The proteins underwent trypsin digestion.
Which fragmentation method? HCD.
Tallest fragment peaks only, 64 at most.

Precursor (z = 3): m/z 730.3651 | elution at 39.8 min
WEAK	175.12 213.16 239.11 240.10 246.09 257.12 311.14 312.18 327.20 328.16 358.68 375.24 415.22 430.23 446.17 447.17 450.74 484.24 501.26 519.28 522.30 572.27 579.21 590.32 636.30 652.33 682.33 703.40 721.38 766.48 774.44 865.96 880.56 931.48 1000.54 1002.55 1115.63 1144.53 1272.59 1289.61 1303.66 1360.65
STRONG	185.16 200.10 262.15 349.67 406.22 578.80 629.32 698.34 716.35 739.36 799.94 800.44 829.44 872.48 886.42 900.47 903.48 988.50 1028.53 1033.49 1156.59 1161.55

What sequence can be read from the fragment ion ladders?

Precursor at m/z 730.3651 and 3+, hence neutral mass 2188.073 Da.

y ladder, starting at 19.018 for water plus a proton, read from the C-terminus:
y1 175.12: +156.10 = R
y2 262.15: +87.03 = S
y3 375.24: +113.09 = L/I
y4 522.30: +147.06 = F
y5 682.33: +160.03 = C(+57.02)
y6 739.36: +57.03 = G
y7 886.42: +147.06 = F
y8 1033.49: +147.07 = F
y9 1161.55: +128.06 = Q
y10 1289.61: +128.06 = Q
y11 1360.65: +71.04 = A
What remains between the final y ion and the whole peptide (MH+)? 828.43 = a gap of unknown composition

In the b series, reading runs from the N-terminus and begins at a proton (1.007):
b ion 430.23: +429.22 = a gap of unknown composition
b ion 501.26: +71.03 = A
b ion 629.32: +128.06 = Q
b ion 716.35: +87.03 = S
b ion 829.44: +113.09 = L/I
b ion 900.47: +71.03 = A
b ion 1028.53: +128.06 = Q
b ion 1156.59: +128.06 = Q
b ion 1303.66: +147.07 = F

What the steps support is [429.22 Da]AQSLAQQFFGC(+57.02)FLSR; they leave the rest open. Mass does not tell L from I, so L stands for either.

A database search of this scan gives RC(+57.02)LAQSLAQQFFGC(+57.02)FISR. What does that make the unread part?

- RC(+57.02)L: calculated 429.216, observed 429.22
Its calculated mass is 2188.067 Da, and the precursor gives 2188.073.

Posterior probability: 99%
Fragment assignments:
y(7)	886.42
y(6)	739.36
y(8)	1033.49
b(8)	900.47
b(7)	829.44
b(6)	716.35
y(9)	1161.55
b(9)	1028.53
b(6)-H2O	698.34
b(5)	629.32
y(2)	262.15
b(6)-H2O++	349.67
b(10)	1156.59
b(7)-H2O++	406.22
int(AQ)	200.10
a(8)	872.48
b(10)++	578.80
y(5)	682.33
y(10)	1289.61
y(4)	522.30
y(1)	175.12
b(8)++	450.74
b(4)	501.26
b(11)++	652.33
y(9)-NH3	1144.53
int(QQ)	257.12
b(6)++	358.68
y(11)	1360.65
y(10)-H2O++	636.30
y(10)-NH3	1272.59
y(3)	375.24
b(7)++	415.22
y(9)-H2O++	572.27
b(3)	430.23
int(AQQ)	328.16
b(11)	1303.66
a(9)	1000.54